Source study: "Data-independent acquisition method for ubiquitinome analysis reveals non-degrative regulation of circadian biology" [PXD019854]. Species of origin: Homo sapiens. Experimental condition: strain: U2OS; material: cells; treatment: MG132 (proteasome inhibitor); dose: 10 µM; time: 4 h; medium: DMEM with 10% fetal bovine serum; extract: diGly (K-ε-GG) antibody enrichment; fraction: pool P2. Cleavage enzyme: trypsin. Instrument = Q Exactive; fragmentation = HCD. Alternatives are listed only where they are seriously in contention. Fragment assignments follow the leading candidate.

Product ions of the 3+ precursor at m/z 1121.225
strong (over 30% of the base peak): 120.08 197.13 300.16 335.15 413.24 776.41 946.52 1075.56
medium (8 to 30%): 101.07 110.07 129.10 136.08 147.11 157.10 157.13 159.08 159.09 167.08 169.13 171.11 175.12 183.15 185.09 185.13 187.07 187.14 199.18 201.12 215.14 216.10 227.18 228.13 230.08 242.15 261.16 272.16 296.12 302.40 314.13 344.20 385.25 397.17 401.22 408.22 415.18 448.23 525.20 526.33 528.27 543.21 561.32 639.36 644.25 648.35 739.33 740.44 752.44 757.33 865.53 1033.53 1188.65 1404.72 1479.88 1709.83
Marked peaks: 175.12 y1, 335.15 y2, 448.23 y3, 561.32 y4, 648.35 y5, 776.41 y6, 946.52 y8, 1075.56 y9, 1188.65 y10, 1404.72 y12, 1709.83 y15, 230.08 b3, 543.21 b6, 644.25 b7, 757.33 b8, 525.20 b6-H2O, 739.33 b8-H2O, 296.12 int(PSE-H2O), 300.16 int(GEL), 314.13 int(PSE), 401.22 int(K(gg)SA), 413.24 int(GELI), 415.18 int(PSET), 528.27 int(PSETL), 101.07 imm(Q)
Call: GGDPSETLQGELILK(gg)SAM(ox)SEIEGIQSLIC(cam)R
Reliability: 99%
Mods: a diglycine remnant of ubiquitin on K15, oxidation on M18 and carbamidomethylation on C29; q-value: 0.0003; Protein match: Rho guanine nucleotide exchange factor 18 (ARHGEF18, Q6ZSZ5); Protein's organism: Homo sapiens; Observed mass: 3360.653 Da